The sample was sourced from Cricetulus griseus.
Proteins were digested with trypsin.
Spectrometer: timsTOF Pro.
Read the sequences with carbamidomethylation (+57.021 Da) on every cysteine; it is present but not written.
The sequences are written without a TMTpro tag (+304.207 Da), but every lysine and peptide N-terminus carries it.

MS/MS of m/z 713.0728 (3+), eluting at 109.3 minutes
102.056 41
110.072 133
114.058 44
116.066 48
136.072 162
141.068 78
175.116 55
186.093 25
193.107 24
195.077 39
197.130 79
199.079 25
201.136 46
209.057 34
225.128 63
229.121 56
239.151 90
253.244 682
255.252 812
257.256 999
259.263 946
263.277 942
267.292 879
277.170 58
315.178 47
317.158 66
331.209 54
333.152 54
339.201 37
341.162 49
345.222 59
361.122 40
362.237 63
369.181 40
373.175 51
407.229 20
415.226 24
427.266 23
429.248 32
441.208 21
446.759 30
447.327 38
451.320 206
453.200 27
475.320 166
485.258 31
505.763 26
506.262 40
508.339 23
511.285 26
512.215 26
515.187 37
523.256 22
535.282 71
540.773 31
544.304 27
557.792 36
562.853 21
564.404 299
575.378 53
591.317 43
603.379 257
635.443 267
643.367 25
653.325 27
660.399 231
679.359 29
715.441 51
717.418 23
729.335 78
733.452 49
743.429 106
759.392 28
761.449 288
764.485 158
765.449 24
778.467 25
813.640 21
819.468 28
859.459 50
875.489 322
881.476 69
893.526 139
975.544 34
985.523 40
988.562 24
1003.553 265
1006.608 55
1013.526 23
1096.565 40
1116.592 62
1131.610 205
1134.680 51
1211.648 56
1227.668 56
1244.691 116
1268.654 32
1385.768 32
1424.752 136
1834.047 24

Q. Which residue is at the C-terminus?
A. Lysine, written K.

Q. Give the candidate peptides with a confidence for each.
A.
  GLQGTNQQLEEALK (confidence 99%)

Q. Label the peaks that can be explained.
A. 451.320 is y1 | 564.404 is y2 | 635.443 is y3 | 764.485 is y4 | 893.526 is y5 | 1006.608 is y6 | 1134.680 is y7 | 362.237 is b1 | 475.320 is b2 | 603.379 is b3 | 660.399 is b4 | 761.449 is b5 | 875.489 is b6 | 1003.553 is b7 | 1131.610 is b8 | 1244.691 is b9 | 643.367 is b4-NH3 | 1227.668 is b9-NH3 | 447.327 is a2 | 575.378 is a3 | 733.452 is a5 | 102.056 is immonium E

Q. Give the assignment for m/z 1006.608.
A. Peak m/z 1006.608 -> y6: the last 6 residues (LEEALK), charge 1+.

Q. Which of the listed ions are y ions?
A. y1, y2, y3, y4, y5, y6 and y7.

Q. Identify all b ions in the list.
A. b1, b2, b3, b4, b5, b6, b7, b8 and b9.

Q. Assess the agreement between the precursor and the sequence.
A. Using the theoretical m/z of 713.0751, one obtains an error of -3.3 ppm.